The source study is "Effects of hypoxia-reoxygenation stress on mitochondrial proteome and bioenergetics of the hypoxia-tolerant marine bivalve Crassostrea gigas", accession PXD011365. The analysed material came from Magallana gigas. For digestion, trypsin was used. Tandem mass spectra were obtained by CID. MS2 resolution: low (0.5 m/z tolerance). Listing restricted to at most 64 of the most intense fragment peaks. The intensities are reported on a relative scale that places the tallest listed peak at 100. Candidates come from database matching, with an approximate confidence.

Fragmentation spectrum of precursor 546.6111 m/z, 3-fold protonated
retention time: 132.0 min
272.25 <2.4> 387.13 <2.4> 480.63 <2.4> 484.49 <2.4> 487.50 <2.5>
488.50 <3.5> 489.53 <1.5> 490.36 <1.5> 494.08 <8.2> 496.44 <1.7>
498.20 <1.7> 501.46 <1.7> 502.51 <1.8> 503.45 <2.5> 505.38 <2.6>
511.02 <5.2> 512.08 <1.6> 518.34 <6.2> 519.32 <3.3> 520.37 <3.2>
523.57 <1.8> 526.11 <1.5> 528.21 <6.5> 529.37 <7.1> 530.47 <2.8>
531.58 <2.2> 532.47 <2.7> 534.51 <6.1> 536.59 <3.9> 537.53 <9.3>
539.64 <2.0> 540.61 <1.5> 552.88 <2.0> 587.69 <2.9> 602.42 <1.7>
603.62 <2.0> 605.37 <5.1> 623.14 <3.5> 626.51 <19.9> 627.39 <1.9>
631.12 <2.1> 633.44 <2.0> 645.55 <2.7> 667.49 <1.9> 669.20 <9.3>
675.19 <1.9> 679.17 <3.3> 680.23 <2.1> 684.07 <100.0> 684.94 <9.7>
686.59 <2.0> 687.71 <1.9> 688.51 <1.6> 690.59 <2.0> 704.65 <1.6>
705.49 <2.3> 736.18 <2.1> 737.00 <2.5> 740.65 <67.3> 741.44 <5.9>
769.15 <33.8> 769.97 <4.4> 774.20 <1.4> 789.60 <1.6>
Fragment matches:
- 626.51: y10^2+
- 684.07: y11^2+ +D
- 740.65: y12^2+ +L
- 494.08: y12^3+
- 769.15: y13^2+ +G
- 272.25: b3 +TGL
- 387.13: b4 +D
Top candidate: TGLDFEEMLDIARK - 0.50; alternatively TGIDFEEMLDIARK - 0.50
The I/L forms fit the peaks equally well.